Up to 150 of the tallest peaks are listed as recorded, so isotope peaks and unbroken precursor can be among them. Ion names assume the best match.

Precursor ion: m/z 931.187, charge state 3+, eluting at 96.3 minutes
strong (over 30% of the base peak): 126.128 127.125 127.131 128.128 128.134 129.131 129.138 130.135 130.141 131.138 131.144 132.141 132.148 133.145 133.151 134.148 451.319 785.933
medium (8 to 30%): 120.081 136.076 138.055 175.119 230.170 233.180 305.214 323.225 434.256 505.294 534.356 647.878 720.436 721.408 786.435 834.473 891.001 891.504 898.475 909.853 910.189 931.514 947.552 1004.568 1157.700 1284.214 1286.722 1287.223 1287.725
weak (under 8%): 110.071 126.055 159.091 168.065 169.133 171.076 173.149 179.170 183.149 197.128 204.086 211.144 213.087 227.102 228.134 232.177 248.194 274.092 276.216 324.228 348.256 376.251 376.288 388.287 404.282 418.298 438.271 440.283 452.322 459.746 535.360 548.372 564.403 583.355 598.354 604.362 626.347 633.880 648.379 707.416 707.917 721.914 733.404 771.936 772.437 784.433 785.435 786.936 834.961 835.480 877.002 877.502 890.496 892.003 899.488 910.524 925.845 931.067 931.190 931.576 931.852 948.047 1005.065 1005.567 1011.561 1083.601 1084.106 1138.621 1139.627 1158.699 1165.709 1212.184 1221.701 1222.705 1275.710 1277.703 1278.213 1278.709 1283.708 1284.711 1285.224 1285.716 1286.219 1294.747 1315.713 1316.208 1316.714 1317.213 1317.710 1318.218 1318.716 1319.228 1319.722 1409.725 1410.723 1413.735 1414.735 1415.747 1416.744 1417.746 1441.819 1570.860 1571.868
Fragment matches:
451.319: y1 +K(tmtpro)
598.354: y2 +M(ox)
784.433: y3 +W
898.475: y4 +N
1011.561: y5 +L
1221.701: y7 +PL
434.256: b1 +(tmtpro)-E
505.294: b2 +A
604.362: b3 +V
733.404: b4 +E
1165.709: b5 +K(tmtpro)
583.355: b5^2
1294.747: b6 +E
647.878: b6^2
1441.819: b7 +F
721.408: b7^2
1570.860: b8 +E
785.933: b8^2
891.001: b10^2 +PL
947.552: b11^2 +L
1004.568: b12^2 +N
534.356: y2-CH4SO
720.436: y3-CH4SO
834.473: y4-CH4SO
1157.700: y7-CH4SO
909.853: precursor-CH4SO^3
931.190: precursor^3
183.149: PL-CO internal
211.144: PL internal
227.102: EP internal
228.134: LN internal
324.228: PLL internal
438.271: PLLN internal
120.081: F immonium
159.091: W immonium
305.214: tag ion
126.128: reporter ion
127.125: reporter ion
127.131: reporter ion
128.128: reporter ion
128.134: reporter ion
129.131: reporter ion
129.138: reporter ion
130.135: reporter ion
130.141: reporter ion
131.138: reporter ion
131.144: reporter ion
132.141: reporter ion
132.148: reporter ion
133.145: reporter ion
133.151: reporter ion
134.148: reporter ion
452.322: y1 iso1
535.360: y2-CH4SO iso1
648.379: b6^2 iso1
721.914: b7^2 iso1
785.435: y3 iso1
786.435: b8^2 iso1
786.936: b8^2 iso2
835.480: y4-CH4SO iso1
891.504: b10^2 iso1
892.003: b10^2 iso2
910.189: precursor-CH4SO^3 iso1
910.524: precursor-CH4SO^3 iso2
948.047: b11^2 iso1
1005.065: b12^2 iso1
1005.567: b12^2 iso2
1158.699: y7-CH4SO iso1
1222.705: y7 iso1
1571.868: b8 iso1
Leading candidate: (tmtpro)-EAVEK(tmtpro)EFEPLLNWM(ox)K(tmtpro) - 0.99
Mods: a TMTpro tag on the N-terminus, a TMTpro tag on K5, oxidation on M14 and a TMTpro tag on K15 | Explained intensity: 83% | Backbone bonds with an ion: 13 of 14 | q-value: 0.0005 | Protein: Endoplasmin (HSP90B1, P14625) | Stretches of unproven order: P9-L10

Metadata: The sample derives from Homo sapiens. Enzyme: trypsin. Mass spectrometer Orbitrap Exploris 480, fragmentation HCD.